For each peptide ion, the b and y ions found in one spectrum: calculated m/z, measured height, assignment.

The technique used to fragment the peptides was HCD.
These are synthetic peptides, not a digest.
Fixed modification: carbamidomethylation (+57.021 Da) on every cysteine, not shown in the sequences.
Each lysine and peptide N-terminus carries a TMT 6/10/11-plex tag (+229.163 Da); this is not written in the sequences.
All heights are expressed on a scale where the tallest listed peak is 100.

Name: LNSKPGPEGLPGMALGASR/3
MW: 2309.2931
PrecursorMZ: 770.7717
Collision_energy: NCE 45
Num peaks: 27
175.119 100 y_1
262.151 11 y_2
333.188 6 y_3
343.254 66 b_1
353.189 9 y_7++
390.210 21 y_4
451.297 36 b_4++
457.297 54 b_2
503.294 17 y_5
528.334 17 b_6++
544.329 30 b_3
574.331 16 y_6
576.861 3 b_7++
641.382 26 b_8++
669.893 38 b_9++
705.371 12 y_7
726.435 23 b_10++
762.393 21 y_8
803.472 12 b_12++
859.445 63 y_9
901.587 13 b_4
972.530 6 y_10
1029.551 28 y_11
1158.594 4 y_12
1255.646 10 y_13
1312.668 8 y_14
1409.721 21 y_15

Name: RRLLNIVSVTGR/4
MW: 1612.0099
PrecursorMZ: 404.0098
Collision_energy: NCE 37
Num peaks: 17
175.119 15 y_1
232.140 7 y_2
256.852 1 b_4+++
271.690 2 b_2++
294.866 20 b_5+++
328.232 1 b_3++
332.561 2 b_6+++
333.188 31 y_3
384.774 6 b_4++
432.257 14 y_4
441.795 100 b_5++
498.337 13 b_6++
519.289 67 y_5
547.872 5 b_7++
591.388 3 b_8++
618.357 6 y_6
882.583 4 b_5

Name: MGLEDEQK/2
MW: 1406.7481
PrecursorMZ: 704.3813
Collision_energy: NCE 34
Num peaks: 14
361.211 57 b_1
376.276 46 y_1
418.232 29 b_2
504.334 44 y_2
531.316 35 b_3
633.377 100 y_3
660.359 38 b_4
748.404 39 y_4
775.386 99 b_5
877.446 28 y_5
904.428 28 b_6
990.531 10 y_6
1032.487 20 b_7
1047.552 46 y_7

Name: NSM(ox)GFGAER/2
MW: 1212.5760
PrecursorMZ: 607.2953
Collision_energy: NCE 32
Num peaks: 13
175.119 100 y_1
344.213 26 b_1
431.245 17 b_2
432.220 9 y_4
578.281 9 b_3
579.289 9 y_5
635.302 13 b_4
636.310 35 y_6
782.370 13 b_5
839.392 22 b_6
870.377 9 y_8
910.429 22 b_7
1039.472 26 b_8